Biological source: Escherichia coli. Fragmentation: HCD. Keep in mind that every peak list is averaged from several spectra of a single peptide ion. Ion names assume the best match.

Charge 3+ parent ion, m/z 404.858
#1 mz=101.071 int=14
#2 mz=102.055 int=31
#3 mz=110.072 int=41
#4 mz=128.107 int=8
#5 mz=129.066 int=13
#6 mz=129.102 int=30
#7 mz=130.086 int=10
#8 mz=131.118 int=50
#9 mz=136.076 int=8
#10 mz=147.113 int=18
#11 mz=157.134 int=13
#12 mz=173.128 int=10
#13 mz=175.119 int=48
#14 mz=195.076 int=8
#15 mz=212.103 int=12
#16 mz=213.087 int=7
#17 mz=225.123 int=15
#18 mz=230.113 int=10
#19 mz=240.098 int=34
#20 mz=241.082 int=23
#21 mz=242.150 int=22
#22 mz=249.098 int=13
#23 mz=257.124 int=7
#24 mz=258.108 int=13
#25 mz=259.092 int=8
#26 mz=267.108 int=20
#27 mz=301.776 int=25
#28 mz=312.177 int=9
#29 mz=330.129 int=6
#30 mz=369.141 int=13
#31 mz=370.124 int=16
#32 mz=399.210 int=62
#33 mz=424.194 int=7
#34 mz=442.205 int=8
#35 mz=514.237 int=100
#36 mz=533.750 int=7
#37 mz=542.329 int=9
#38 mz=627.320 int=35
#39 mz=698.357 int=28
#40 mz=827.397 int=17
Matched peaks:
  514.237 y4
  399.210 y3
  175.119 y1
  110.072 immonium H
  627.320 y5
  240.098 b2-NH3
  102.055 immonium E
  698.357 y6
  241.082 EE-H2O internal
  827.397 y7
  101.071 a1
  369.141 b3-NH3
  258.108 QE internal
  230.113 QE-CO internal
  312.177 y2
  259.092 EE internal
  257.124 b2
  533.750 y9-H2O++
  330.129 EEA internal
Peptide call: QQEEAIDSHR
Assignment confidence: 99%
Could also be: none found
Matched intensity: 61%
Protein's organism: Escherichia coli